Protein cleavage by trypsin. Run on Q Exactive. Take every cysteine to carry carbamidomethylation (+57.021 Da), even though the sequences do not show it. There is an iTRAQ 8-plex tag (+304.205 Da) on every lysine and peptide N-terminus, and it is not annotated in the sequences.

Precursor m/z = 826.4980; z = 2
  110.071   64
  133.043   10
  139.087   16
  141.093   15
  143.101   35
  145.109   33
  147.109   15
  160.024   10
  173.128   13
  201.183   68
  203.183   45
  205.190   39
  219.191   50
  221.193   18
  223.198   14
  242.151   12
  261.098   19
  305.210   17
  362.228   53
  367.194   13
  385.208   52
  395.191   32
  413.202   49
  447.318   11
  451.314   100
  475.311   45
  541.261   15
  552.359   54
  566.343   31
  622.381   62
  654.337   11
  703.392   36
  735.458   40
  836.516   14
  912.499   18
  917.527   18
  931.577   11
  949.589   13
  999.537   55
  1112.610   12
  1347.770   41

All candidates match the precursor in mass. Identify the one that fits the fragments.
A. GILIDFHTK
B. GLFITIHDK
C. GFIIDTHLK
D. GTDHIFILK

Answer: B (GLFITIHDK). b and y ion matches: 4 for A, 10 for B, 5 for C and 2 for D.

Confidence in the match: 0.99
Peak identities:
m/z 451.314: y1
m/z 110.071: imm(H)
m/z 622.381: b3
m/z 362.228: b1
m/z 475.311: b2
m/z 735.458: b4
m/z 703.392: y3
m/z 566.343: y2
m/z 917.527: y5
m/z 305.210: tag ion
m/z 836.516: b5
m/z 949.589: b6
m/z 447.318: a2
m/z 931.577: b6-H2O